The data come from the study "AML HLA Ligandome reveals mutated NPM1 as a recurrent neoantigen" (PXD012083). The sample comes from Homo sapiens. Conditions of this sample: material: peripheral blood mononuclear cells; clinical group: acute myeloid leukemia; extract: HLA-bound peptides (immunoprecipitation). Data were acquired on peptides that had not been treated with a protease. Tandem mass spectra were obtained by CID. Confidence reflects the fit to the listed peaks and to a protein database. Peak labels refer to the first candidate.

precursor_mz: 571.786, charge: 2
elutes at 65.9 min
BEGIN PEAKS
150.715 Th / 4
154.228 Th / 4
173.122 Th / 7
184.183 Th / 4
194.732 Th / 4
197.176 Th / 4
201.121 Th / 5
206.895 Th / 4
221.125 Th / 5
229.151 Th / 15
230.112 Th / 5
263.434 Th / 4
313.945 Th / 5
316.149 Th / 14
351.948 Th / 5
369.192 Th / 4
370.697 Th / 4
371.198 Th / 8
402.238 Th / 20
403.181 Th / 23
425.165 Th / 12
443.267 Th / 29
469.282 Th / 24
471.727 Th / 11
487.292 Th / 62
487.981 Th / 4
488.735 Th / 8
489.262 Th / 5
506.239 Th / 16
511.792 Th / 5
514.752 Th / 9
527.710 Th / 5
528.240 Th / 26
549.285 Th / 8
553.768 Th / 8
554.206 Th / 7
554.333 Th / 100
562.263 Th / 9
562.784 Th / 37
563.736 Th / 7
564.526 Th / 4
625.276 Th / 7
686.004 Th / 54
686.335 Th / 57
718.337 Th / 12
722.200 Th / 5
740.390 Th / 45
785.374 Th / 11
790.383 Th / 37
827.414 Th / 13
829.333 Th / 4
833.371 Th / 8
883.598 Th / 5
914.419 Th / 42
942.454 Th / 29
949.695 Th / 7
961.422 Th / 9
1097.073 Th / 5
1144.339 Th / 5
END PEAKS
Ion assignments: b2 (201.121) | y2 (229.151) | b3 (316.149) | y6^2 (370.697) | b4 (403.181) | y8^2 (471.727) | b9^2 (506.239) | precursor-18^2 (562.784) | y6 (740.390) | b7 (785.374) | y7 (827.414) | b8 (914.419) | y8 (942.454)
Ranked matches:
* SLDSPEREPI, probability 0.99
Theoretical neutral mass: 1141.5615 Da
Explained intensity: 29%
Protein: Sorting nexin-2 (SNX2, O60749)
Residues: 82-91
Observed mass: 1141.557 Da
Order not shown by the fragments: S1-L2, P5-R7